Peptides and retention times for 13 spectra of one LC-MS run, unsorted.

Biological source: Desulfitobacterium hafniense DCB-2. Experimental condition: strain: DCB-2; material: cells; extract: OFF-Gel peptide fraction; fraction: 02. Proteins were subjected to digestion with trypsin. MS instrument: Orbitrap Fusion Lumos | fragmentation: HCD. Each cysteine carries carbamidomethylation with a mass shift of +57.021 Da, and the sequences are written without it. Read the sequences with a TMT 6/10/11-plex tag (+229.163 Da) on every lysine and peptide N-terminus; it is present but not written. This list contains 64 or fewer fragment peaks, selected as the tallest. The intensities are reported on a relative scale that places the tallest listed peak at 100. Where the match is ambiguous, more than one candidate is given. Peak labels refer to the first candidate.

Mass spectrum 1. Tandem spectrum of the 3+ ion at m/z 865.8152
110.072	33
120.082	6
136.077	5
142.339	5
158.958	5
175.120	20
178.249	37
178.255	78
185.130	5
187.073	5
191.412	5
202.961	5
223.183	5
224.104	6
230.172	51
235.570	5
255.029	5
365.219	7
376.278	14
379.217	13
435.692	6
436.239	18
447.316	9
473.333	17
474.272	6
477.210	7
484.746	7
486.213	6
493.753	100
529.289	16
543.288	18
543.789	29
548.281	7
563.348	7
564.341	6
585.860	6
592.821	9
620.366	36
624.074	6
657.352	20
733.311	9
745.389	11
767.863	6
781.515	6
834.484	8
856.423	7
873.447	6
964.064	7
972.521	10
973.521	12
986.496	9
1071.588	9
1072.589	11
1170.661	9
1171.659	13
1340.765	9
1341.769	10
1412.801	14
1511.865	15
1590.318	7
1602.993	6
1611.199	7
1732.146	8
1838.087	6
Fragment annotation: y1 +R 175.120, y7 745.389, y8 +Q 873.447, y9 +V 972.521, y10 +V 1071.588, y11 +V 1170.661, y13 +GL 1340.765, b3 +YLG 563.348, b4 +G 620.366, b5++ +H 379.217, b6++ +N 436.239, b7 +D 986.496, b7++ 493.753, b8++ +V 543.288, b9++ +V 592.821, y8-NH3 856.423, b7-H2O++ 484.746, immonium H 110.072, immonium Y 136.077, tag ion 230.172, y9 isotope 973.521, y10 isotope 1072.589, y11 isotope 1171.659, y13 isotope 1341.769
Possible sequences:
1. YLGGHNDVVAGLVVVQGEELAAR [0.99]
Retention time: 102.4 min

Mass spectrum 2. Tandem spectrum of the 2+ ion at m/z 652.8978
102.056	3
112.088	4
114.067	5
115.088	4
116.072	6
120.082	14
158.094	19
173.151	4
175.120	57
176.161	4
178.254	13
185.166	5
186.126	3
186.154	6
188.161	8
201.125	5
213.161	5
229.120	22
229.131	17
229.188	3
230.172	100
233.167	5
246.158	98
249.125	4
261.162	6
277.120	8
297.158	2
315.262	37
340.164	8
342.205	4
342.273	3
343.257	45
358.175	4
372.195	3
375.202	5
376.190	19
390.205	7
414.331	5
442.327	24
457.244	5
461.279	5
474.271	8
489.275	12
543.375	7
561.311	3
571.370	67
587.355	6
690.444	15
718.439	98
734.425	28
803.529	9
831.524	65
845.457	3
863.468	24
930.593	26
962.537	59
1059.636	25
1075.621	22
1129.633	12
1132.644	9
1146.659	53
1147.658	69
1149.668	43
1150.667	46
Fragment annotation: y1 +R 175.120, y2 +A 246.158, y3 +E 375.202, y4 +V 474.271, y5 +I 587.355, y6 +F 734.425, y7 +E 863.468, y8 +V 962.537, b1 +I 343.257, b2 +V 442.327, b3 +E 571.370, b4 +F 718.439, b5 +I 831.524, b6 +V 930.593, b7 +E 1059.636, y1-NH3 158.094, y2-NH3 229.131, y3-NH3 358.175, y4-NH3 457.244, y7-H2O 845.457, a1 315.262, a2 414.331, a3 543.375, a4 690.444, a5 803.529, internal IV-CO 185.166, internal VE-CO 201.125, internal IV 213.161, internal VE 229.120, internal FI-CO 233.167, internal EF-CO 249.125, internal FI 261.162, internal EF 277.120, internal IVE 342.205, internal EFI-H2O 372.195, internal VEF 376.190, internal EFI 390.205, internal VEFI 489.275, immonium E 102.056, immonium R-NH3 112.088, immonium F 120.082, tag ion 230.172
Possible sequences:
1. IVEFIVEAR [0.99]
Retention time: 108.2 min

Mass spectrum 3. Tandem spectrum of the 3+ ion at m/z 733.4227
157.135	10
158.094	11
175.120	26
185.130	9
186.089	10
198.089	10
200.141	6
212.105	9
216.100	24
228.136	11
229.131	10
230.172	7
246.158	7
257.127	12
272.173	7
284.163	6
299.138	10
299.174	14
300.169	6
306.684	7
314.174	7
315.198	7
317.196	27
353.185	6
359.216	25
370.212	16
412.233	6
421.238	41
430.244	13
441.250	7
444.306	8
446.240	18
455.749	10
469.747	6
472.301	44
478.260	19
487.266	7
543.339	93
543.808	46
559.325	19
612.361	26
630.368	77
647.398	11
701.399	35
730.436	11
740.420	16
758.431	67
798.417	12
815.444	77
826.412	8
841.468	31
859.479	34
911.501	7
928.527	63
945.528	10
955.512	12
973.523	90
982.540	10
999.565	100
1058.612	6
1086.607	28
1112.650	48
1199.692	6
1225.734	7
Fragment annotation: y1 +R 175.120, y2 +A 246.158, y3 +A 317.196, y4 +E 446.240, y5 +I 559.325, y7 +AA 701.399, y8 +N 815.444, y9 +L 928.527, y10 +A 999.565, y11 +L 1112.650, y12 +L 1225.734, b1 +E 359.216, b2 +I 472.301, b3 +A 543.339, b4 +S 630.368, b5 +Q 758.431, b6 +T 859.479, b7 +N 973.523, b8 +L 1086.607, b9 +L 1199.692, y1-NH3 158.094, y2-NH3 229.131, y3-NH3 300.169, y8-NH3 798.417, y9-NH3 911.501, y10-NH3 982.540, b4-H2O 612.361, b5-H2O 740.420, b6-H2O 841.468, b7-H2O 955.512, a2 444.306, a5 730.436, a7 945.528, a8 1058.612, internal IA-CO 157.135, internal IA 185.130, internal NA 186.089, internal SQ-H2O 198.089, internal NL-CO 200.141, internal SQ 216.100, internal NL 228.136, internal NAA 257.127, internal ALN 299.174, internal AIE 314.174, internal ALNA 370.212, tag ion 230.172
Possible sequences:
1. EIASQTNLLALNAAIEAAR [0.99]
Retention time: 110.3 min

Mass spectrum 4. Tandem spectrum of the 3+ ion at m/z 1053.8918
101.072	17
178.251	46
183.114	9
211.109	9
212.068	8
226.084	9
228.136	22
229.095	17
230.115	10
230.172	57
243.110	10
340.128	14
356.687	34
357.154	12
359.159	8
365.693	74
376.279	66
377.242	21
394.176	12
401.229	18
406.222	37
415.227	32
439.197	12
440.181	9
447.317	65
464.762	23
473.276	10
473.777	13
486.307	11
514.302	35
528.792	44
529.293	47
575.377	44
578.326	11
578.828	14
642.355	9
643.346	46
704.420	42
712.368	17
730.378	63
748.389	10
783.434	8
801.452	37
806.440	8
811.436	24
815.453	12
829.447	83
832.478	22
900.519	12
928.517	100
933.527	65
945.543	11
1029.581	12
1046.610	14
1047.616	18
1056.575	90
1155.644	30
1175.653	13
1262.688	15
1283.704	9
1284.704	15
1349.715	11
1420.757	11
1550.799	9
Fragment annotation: y1 +K 376.279, y2 +A 447.317, y3 +Q 575.377, y4 +E 704.420, y5 +Q 832.478, y6 +T 933.527, y7 +I 1046.610, y8 +E 1175.653, y9 +S 1262.688, y10 +S 1349.715, y11 +A 1420.757, b1 +F 377.242, b2 +H 514.302, b3 +E 643.346, b4 +S 730.378, b4++ 365.693, b5 +V 829.447, b5++ 415.227, b6 +V 928.517, b6++ 464.762, b7 +Q 1056.575, b7++ 528.792, b8 +V 1155.644, b8++ 578.326, b9 +Q 1283.704, b9++ 642.355, y5-NH3 815.453, y7-NH3 1029.581, b4-H2O 712.368, b4-H2O++ 356.687, b5-H2O 811.436, b5-H2O++ 406.222, a2 486.307, a5 801.452, a6 900.519, internal VQ 228.136, internal NN 229.095, internal TQ 230.115, internal QN 243.110, internal QNN 357.154, internal TQE 359.159, immonium Q 101.072, tag ion 230.172, b7++ isotope 529.293, b8++ isotope 578.828, y7 isotope 1047.616
Possible sequences:
1. FHESVVQVQNNVEASSEITQEQAK [0.99]
Retention time: 83.3 min

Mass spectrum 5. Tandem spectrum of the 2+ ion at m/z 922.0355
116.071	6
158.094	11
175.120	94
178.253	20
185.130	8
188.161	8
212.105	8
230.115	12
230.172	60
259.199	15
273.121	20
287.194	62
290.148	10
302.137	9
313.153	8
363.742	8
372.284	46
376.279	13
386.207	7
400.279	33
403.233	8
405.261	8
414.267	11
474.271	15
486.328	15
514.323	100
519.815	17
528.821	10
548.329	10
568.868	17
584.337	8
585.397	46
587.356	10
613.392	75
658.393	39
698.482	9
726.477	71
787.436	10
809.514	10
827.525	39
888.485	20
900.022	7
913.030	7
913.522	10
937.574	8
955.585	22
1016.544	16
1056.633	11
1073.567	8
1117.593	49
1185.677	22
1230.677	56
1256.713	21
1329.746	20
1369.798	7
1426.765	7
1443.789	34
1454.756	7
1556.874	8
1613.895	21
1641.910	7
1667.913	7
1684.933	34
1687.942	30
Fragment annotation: y1 +R 175.120, y2 +D 290.148, y3 +I 403.233, y4 +A 474.271, y5 +L 587.356, y6 +A 658.393, y7 +E 787.436, y8 +T 888.485, y9 +Q 1016.544, y10 +T 1117.593, y11 +L 1230.677, y12 +V 1329.746, y13 +N 1443.789, y14 +I 1556.874, b1 +G 287.194, b2 +I 400.279, b3 +N 514.323, b4 +V 613.392, b5 +L 726.477, b6 +T 827.525, b7 +Q 955.585, b8 +T 1056.633, b9 +E 1185.677, b10 +A 1256.713, b11 +L 1369.798, y1-NH3 158.094, y2-NH3 273.121, y3-NH3 386.207, y13-NH3 1426.765, b6-H2O 809.514, b7-H2O 937.574, a1 259.199, a2 372.284, a3 486.328, a4 585.397, a5 698.482, p-H2O++ 913.030, p-NH3++ 913.522, internal AL 185.130, internal TQ-H2O 212.105, internal TQ 230.115, internal TEA 302.137, tag ion 230.172
Possible sequences:
1. GINVLTQTEALAIDR [0.99]
Retention time: 103.7 min

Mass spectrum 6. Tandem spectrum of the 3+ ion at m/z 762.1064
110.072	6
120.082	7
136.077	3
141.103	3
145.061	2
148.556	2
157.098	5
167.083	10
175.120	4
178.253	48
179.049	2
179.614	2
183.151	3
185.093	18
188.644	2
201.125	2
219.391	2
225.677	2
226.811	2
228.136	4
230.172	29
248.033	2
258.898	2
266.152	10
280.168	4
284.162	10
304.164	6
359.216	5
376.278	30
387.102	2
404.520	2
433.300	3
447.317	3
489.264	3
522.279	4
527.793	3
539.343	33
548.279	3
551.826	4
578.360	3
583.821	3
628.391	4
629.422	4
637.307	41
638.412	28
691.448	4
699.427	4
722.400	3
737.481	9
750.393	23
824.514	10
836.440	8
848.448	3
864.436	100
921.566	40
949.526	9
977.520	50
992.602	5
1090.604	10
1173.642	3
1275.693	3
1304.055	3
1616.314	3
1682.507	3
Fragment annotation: y1 +K 376.278, y1++ 188.644, y2 +Y 539.343, y3 +V 638.412, y4 +V 737.481, y5 +S 824.514, y6 +P 921.566, y7 +A 992.602, b1 +E 359.216, b2 +Y 522.279, b3 +D 637.307, b4 +L 750.393, b5 +N 864.436, b6 +L 977.520, b7 +I 1090.604, b8-H2O 1173.642, a4 722.400, a5 836.440, a6 949.526, internal PS-CO 157.098, internal PS-H2O 167.083, internal PS 185.093, internal LN 228.136, internal PSV-H2O 266.152, internal PSV 284.162, immonium Y 136.077, tag ion 230.172
Possible sequences:
1. EYDLNLITTAPSVVYK [0.99]
Retention time: 110.3 min

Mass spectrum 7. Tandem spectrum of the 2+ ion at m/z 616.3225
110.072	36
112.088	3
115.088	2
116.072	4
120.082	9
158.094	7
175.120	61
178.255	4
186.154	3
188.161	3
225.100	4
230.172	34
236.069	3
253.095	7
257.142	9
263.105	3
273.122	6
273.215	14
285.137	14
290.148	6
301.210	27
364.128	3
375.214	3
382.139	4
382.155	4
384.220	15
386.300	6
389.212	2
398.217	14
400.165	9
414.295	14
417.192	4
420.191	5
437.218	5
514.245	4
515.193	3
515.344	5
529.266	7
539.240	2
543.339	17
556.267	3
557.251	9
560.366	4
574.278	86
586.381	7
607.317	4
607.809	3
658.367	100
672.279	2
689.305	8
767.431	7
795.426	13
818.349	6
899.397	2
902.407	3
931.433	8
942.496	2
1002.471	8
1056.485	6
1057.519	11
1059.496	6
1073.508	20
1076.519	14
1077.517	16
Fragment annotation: y1 +R 175.120, y2 +D 290.148, y3 +F 437.218, y4 +H 574.278, y5 +D 689.305, y6 +E 818.349, y7 +I 931.433, b1 +A 301.210, b2 +I 414.295, b3 +E 543.339, b4 +D 658.367, b5 +H 795.426, b5++ 398.217, b6 +F 942.496, b7 +D 1057.519, b7++ 529.266, y1-NH3 158.094, y2-NH3 273.122, y3-NH3 420.191, y4-H2O 556.267, y4-NH3 557.251, y5-NH3 672.279, b5-H2O++ 389.212, a1 273.215, a2 386.300, a3 515.344, a5 767.431, p-H2O++ 607.317, p-NH3++ 607.809, internal DH-CO 225.100, internal DH 253.095, internal HF-CO 257.142, internal FD 263.105, internal HF 285.137, internal EDH-H2O 364.128, internal EDH 382.139, internal DHF 400.165, internal DHFD 515.193, immonium H 110.072, immonium R-NH3 112.088, immonium F 120.082, tag ion 230.172
Possible sequences:
1. AIEDHFDR [0.99]
Retention time: 59.7 min

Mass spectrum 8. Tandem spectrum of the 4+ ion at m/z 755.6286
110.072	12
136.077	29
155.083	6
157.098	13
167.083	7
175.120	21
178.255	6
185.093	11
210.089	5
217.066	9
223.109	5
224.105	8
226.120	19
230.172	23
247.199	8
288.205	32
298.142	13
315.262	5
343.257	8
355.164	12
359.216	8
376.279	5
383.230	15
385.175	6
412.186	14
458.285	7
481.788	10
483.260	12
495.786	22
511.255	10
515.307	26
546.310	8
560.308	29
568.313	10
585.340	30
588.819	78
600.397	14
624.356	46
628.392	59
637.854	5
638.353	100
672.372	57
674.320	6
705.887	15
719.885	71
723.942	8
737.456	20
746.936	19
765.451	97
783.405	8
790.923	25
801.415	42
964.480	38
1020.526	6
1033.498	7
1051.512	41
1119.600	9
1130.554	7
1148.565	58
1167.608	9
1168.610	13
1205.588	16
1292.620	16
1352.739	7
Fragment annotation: y1 +R 175.120, y2 +I 288.205, y5 +PAE 585.340, y6 +S 672.372, y7 +E 801.415, y8 +Y 964.480, y9 +S 1051.512, y10 +P 1148.565, y11 +G 1205.588, y12 +S 1292.620, b1 +E 359.216, b2 +V 458.285, b3 +G 515.307, b4 +I 628.392, b5 +H 765.451, b5++ 383.230, b7++ +PQ 495.786, b8 +E 1119.600, b8++ 560.308, b9++ +G 588.819, b10++ +V 638.353, b11++ +Y 719.885, b13++ +AA 790.923, y5-NH3 568.313, y7-H2O 783.405, y9-H2O 1033.498, y10-H2O 1130.554, a4 600.397, a5 737.456, internal GP 155.083, internal VG 157.098, internal PS-H2O 167.083, internal PS 185.093, internal PQ 226.120, internal PAE 298.142, internal PQE 355.164, internal ESPA 385.175, internal PQEG 412.186, internal PQEGV 511.255, internal PQEGVY 674.320, immonium H 110.072, immonium Y 136.077, tag ion 230.172
Possible sequences:
1. EVGIHPQEGVYAAM[Oxidation]SGPSYESPAEIR [0.99]
Retention time: 79.9 min

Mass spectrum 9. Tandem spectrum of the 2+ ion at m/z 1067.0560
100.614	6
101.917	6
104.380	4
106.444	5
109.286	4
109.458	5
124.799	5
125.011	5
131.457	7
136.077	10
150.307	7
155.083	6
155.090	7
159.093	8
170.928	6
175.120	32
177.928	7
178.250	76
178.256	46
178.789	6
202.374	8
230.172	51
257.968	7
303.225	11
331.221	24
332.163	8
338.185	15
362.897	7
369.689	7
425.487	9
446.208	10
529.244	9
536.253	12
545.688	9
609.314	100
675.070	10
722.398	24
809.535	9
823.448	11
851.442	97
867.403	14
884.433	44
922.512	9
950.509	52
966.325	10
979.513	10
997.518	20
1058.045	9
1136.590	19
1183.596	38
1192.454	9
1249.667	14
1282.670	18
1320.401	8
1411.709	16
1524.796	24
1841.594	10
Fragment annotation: y1 +R 175.120, y2 +Y 338.185, y7 884.433, y8 +L 997.518, y9 +W 1183.596, y10 +V 1282.670, y11 +E 1411.709, y12 +L 1524.796, b1 +T 331.221, b3 +YD 609.314, b4 +L 722.398, b5 +E 851.442, b6 +V 950.509, b7 +W 1136.590, b8 +L 1249.667, y4-NH3 536.253, y7-NH3 867.403, y8-H2O 979.513, a1 303.225, a5 823.448, a6 922.512, p-H2O++ 1058.045, internal PSF 332.163, internal PSFN 446.208, immonium Y 136.077, immonium W 159.093, tag ion 230.172
Possible sequences:
1. TYDLEVWLPSFNTYR [0.99]
Retention time: 120.9 min

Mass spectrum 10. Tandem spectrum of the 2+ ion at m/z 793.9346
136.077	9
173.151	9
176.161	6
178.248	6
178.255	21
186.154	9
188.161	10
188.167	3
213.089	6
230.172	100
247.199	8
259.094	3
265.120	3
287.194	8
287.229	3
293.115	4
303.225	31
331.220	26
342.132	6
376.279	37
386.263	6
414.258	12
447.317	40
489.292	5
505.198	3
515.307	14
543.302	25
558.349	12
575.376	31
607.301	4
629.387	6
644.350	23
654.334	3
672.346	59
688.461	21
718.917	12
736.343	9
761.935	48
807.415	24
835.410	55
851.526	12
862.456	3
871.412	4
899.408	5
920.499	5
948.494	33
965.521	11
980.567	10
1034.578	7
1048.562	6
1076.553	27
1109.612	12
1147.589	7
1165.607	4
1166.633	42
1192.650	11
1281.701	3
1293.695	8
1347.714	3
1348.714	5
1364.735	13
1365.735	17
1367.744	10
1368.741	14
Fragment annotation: y1 +K 376.279, y2 +A 447.317, y3 +Q 575.376, y4 +L 688.461, y5 +Y 851.526, y6 +E 980.567, y7 +E 1109.612, b1 +T 331.220, b3 +M[Oxidation]E 607.301, b4 +E 736.343, b5 +Y 899.408, y3-NH3 558.349, y8-CH4SO 1192.650, b2-CH4SO 414.258, b3-CH4SO 543.302, b4-CH4SO 672.346, b5-CH4SO 835.410, b6-CH4SO 948.494, b7-CH4SO 1076.553, b8-CH4SO 1147.589, a1 303.225, a5 871.412, p-CH4SO++ 761.935, immonium Y 136.077, tag ion 230.172
Possible sequences:
1. TM[Oxidation]EEYLQAK [0.99]
Retention time: 69.5 min

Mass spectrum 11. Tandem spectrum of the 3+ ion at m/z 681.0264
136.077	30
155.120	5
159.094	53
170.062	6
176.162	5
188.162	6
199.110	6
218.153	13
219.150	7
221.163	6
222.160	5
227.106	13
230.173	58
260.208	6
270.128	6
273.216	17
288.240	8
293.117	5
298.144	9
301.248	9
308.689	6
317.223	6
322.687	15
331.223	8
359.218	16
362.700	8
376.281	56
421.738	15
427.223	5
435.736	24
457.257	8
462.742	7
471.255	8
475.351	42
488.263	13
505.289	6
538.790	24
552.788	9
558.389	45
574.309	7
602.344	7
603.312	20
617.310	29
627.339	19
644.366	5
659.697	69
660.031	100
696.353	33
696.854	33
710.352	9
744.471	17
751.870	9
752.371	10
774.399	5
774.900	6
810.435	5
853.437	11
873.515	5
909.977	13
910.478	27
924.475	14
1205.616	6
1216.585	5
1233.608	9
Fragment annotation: y1 +K 376.281, y2 +V 475.351, b1 +E 359.218, b2 +E 488.263, b3 +R 644.366, b3++ 322.687, b5++ +PE 435.736, b6++ +A 471.255, b7++ +Y 552.788, b8 +E 1233.608, b8++ 617.310, b9++ +W 710.352, y3-CH4SO 558.389, y4-CH4SO 744.471, y5-CH4SO 873.515, b3-NH3 627.339, b4-NH3++ 362.700, b5-NH3 853.437, b5-NH3++ 427.223, b6-NH3 924.475, b6-NH3++ 462.742, b8-NH3 1216.585, a1 331.223, a8 1205.616, p-CH4SO+++ 659.697, internal PEA 298.144, immonium Y 136.077, immonium W 159.094, tag ion 230.173, p-CH4SO+++ isotope 660.031
Possible sequences:
1. EERPEAYEWM[Oxidation]VK [0.99]
Retention time: 75.7 min

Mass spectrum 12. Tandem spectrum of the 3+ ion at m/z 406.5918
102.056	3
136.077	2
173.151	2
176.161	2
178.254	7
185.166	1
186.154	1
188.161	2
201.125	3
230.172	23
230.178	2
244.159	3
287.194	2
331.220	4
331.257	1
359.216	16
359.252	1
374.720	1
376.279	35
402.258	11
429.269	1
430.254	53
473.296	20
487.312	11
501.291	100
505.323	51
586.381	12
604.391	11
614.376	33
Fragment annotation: y1 +K 376.279, y2 +E 505.323, y3 +V 604.391, b1 +E 359.216, b2 +A 430.254, b3 +A 501.291, b4 +L 614.376, y1-NH3 359.252, y2-H2O 487.312, y2-H2O++ 244.159, y3-H2O 586.381, a1 331.220, a2 402.258, a3 473.296, immonium E 102.056, tag ion 230.172
Possible sequences:
1. EAALVEK [0.99]
Retention time: 70.7 min

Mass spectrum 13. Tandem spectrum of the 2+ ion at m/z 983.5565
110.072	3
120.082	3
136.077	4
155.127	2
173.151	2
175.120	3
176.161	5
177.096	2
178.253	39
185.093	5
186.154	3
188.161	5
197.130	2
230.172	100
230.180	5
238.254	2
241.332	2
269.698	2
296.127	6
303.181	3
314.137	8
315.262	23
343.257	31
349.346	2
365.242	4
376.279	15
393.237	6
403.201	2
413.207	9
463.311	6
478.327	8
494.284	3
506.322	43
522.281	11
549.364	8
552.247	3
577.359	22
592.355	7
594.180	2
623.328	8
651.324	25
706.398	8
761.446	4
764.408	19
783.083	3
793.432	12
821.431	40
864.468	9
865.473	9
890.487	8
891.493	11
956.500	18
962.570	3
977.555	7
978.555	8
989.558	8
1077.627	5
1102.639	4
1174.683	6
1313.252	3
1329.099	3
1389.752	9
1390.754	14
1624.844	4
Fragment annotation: y1 +K 376.279, y2 +S 463.311, y3 +E 592.355, y4 +N 706.398, y5 +S 793.432, y6 +A 864.468, y7 +I 977.555, y11 1389.752, b1 +L 343.257, b2 +Y 506.322, b3 +A 577.359, b5 +PS 761.446, b6 +E 890.487, b7 +V 989.558, b8 +I 1102.639, a1 315.262, a2 478.327, a3 549.364, internal PSE-H2O 296.127, internal PSE 314.137, internal PSEV 413.207, immonium Y 136.077, tag ion 230.172, y6 isotope 865.473, y7 isotope 978.555, y11 isotope 1390.754
Possible sequences:
1. LYAPSEVIASNESK [0.99]
Retention time: 97.3 min